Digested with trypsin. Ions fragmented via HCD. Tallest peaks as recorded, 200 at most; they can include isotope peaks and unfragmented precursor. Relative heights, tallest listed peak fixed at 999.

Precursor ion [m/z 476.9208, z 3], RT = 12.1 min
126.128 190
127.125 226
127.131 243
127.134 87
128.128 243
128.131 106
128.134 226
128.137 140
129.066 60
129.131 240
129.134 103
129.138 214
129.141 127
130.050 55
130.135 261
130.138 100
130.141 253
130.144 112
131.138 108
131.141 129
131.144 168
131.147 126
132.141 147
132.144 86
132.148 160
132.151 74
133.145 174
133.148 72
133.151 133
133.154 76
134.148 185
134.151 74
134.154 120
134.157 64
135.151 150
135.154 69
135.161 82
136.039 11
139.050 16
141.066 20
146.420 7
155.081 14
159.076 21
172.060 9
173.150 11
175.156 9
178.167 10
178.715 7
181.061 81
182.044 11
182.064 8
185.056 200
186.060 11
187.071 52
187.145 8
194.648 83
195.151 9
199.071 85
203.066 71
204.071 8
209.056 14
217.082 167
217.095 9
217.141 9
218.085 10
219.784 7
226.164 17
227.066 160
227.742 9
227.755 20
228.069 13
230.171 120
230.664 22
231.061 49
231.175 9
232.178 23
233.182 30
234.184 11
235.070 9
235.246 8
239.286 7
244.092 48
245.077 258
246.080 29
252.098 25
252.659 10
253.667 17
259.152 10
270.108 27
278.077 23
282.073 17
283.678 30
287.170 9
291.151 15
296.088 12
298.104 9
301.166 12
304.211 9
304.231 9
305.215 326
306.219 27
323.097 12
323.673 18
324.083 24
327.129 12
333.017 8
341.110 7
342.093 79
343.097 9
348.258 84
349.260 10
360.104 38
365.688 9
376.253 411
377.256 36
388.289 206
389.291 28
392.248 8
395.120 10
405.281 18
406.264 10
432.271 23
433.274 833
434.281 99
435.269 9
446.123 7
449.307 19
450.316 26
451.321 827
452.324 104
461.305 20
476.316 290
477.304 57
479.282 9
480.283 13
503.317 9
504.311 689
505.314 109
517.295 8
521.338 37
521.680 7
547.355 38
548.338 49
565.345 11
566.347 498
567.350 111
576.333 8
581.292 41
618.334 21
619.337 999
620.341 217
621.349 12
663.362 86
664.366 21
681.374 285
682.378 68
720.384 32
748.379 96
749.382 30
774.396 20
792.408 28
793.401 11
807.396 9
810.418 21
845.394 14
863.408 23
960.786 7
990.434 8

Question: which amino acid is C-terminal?
Residue: lysine (K).

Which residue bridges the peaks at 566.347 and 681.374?
Between the peaks lies a gap of 115.027, matching aspartate (D), for which the residue mass is 115.027.

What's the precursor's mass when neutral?
Taking the proton mass 1.00728 off the m/z and then multiplying by 3 gives 1427.741 Da.

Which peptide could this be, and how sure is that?
(+304.21)-AGADEDDK(+304.21) [very strong]

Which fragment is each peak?
451.32 = y1 | 226.16 = y1(2+) | 566.35 = y2 | 283.68 = y2(2+) | 681.37 = y3 | 810.42 = y4 | 376.25 = b1 | 433.27 = b2 | 504.31 = b3 | 619.34 = b4 | 748.38 = b5 | 863.41 = b6 | 548.34 = y2-H2O | 663.36 = y3-H2O | 792.41 = y4-H2O | 845.39 = b6-H2O | 348.26 = a1 | 405.28 = a2 | 720.38 = a5 | 129.07 = internal GA | 159.08 = internal AD-CO | 187.07 = internal AD | 203.07 = internal DD-CO | 217.08 = internal DE-CO | 227.07 = internal DE-H2O | 231.06 = internal DD | 244.09 = internal GAD | 245.08 = internal DE | 342.09 = internal DED-H2O | 360.10 = internal DED | 305.22 = tag ion | 126.13 = tag reporter | 127.13 = tag reporter | 127.13 = tag reporter | 127.13 = tag reporter | 128.13 = tag reporter | 128.13 = tag reporter | 128.13 = tag reporter | 128.14 = tag reporter | 129.13 = tag reporter | 129.13 = tag reporter | 129.14 = tag reporter | 129.14 = tag reporter | 130.14 = tag reporter | 130.14 = tag reporter | 130.14 = tag reporter | 130.14 = tag reporter | 131.14 = tag reporter | 131.14 = tag reporter | 131.14 = tag reporter | 131.15 = tag reporter | 132.14 = tag reporter | 132.14 = tag reporter | 132.15 = tag reporter | 132.15 = tag reporter | 133.15 = tag reporter | 133.15 = tag reporter | 133.15 = tag reporter | 133.15 = tag reporter | 134.15 = tag reporter | 134.15 = tag reporter | 134.15 = tag reporter | 134.16 = tag reporter | 135.15 = tag reporter | 135.15 = tag reporter | 135.16 = tag reporter | 204.07 = internal DD-CO+i | 218.09 = internal DE-CO+i | 228.07 = internal DE-H2O+i | 246.08 = internal DE+i | 306.22 = tag ion+i | 343.10 = internal DED-H2O+i | 349.26 = a1+i | 377.26 = b1+i | 434.28 = b2+i | 452.32 = y1+i | 505.31 = b3+i | 567.35 = y2+i | 620.34 = b4+i | 621.35 = b4+2i | 664.37 = y3-H2O+i | 682.38 = y3+i | 749.38 = b5+i

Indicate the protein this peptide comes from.
Bromodomain-containing protein 2 (BRD2, P25440), residues 567 to 574.

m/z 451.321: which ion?
m/z 451.321, ion y1, the last residue (K), charge 1+.

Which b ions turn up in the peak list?
b1, b2, b3, b4, b5 and b6.